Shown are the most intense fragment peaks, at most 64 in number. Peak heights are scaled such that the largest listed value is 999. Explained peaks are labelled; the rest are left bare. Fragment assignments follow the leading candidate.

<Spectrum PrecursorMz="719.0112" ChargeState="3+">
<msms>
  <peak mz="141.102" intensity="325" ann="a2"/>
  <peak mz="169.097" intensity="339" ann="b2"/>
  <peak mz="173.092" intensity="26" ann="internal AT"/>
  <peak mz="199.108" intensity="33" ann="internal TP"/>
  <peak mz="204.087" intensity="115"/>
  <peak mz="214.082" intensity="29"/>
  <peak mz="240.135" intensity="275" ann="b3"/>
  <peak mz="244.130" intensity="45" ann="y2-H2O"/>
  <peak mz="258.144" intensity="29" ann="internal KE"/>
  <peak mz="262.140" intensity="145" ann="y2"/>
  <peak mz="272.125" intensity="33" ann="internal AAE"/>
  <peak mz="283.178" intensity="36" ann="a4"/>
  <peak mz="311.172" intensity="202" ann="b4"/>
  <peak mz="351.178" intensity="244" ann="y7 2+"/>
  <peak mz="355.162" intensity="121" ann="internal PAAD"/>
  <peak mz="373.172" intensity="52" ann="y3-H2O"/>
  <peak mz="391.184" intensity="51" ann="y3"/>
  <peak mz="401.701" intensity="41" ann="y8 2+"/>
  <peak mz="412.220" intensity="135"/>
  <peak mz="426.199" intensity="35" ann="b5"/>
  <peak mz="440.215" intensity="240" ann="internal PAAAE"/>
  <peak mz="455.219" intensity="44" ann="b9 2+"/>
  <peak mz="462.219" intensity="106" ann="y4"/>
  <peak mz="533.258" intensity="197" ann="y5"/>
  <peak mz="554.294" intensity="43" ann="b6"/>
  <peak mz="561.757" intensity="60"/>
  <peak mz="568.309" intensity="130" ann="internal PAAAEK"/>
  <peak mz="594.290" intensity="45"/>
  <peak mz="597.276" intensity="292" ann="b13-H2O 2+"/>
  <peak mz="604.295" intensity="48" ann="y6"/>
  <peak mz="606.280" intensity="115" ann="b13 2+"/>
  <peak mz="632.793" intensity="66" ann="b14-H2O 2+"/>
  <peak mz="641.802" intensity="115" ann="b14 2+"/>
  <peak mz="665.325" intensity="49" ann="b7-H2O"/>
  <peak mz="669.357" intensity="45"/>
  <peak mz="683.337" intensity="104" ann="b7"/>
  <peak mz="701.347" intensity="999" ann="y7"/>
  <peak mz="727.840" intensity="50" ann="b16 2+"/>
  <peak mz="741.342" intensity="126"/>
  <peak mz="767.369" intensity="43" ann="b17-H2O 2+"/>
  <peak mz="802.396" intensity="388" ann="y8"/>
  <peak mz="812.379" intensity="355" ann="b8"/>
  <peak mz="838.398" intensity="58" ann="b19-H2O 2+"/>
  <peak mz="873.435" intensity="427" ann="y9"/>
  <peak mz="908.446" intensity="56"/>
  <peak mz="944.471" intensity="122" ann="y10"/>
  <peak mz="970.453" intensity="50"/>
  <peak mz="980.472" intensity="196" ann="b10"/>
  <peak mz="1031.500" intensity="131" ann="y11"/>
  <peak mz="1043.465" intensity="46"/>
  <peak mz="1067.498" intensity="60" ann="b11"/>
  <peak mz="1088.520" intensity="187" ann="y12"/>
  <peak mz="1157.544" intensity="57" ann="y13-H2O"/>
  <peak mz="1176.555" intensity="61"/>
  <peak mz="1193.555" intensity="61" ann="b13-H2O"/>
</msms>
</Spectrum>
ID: APAADKEEPASGSAATPAAAEKD
Match probability: 0.99
Modified residues: none
Formula: C89H143N25O37
Calculated mass: 2154.0077 Da
Matched intensity: 90%

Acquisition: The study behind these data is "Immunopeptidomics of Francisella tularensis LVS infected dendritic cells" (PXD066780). Digestion protocol: none (no protease). Measured on Q Exactive.